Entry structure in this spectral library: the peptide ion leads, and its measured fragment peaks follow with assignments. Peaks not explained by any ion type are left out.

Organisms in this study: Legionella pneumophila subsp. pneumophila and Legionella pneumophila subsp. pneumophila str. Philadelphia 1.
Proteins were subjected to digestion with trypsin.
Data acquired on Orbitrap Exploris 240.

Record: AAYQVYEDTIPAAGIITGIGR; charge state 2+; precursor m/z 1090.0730
> 136.076 (Intensität 13.7) Imm-Y
> 228.134 (Intensität 2.3) internal-QV
> 232.140 (Intensität 4.8) y2
> 292.129 (Intensität 15.7) internal-YQ
> 306.145 (Intensität 5.4) b3
> 363.164 (Intensität 3.8) internal-AYQ
> 402.246 (Intensität 2.9) y4
> 434.202 (Intensität 12.3) b4
> 462.235 (Intensität 2.6) internal-AYQV
> 503.293 (Intensität 5.1) y5
> 505.276 (Intensität 4.2) a5
> 516.245 (Intensität 4.9) b5-NH3
> 533.271 (Intensität 11.7) b5
> 616.382 (Intensität 4.5) y6
> 696.334 (Intensität 4.6) b6
> 786.483 (Intensität 5.8) y8
> 825.376 (Intensität 2.7) b7
> 857.519 (Intensität 3.9) y9
> 928.552 (Intensität 2.2) y10
> 1023.442 (Intensität 7.0) b9-H2O
> 1025.609 (Intensität 100.0) y11
> 1041.452 (Intensität 3.1) b9
> 1136.523 (Intensität 1.9) b10-H2O
> 1138.693 (Intensität 9.8) y12
> 1239.742 (Intensität 12.0) y13
> 1354.769 (Intensität 14.8) y14
> 1465.797 (Intensität 2.2) y15-H2O
> 1483.809 (Intensität 15.5) y15
> 1628.868 (Intensität 1.8) y16-H2O
> 1646.878 (Intensität 28.8) y16
> 1745.951 (Intensität 7.7) y17
Conf.: firm, 99%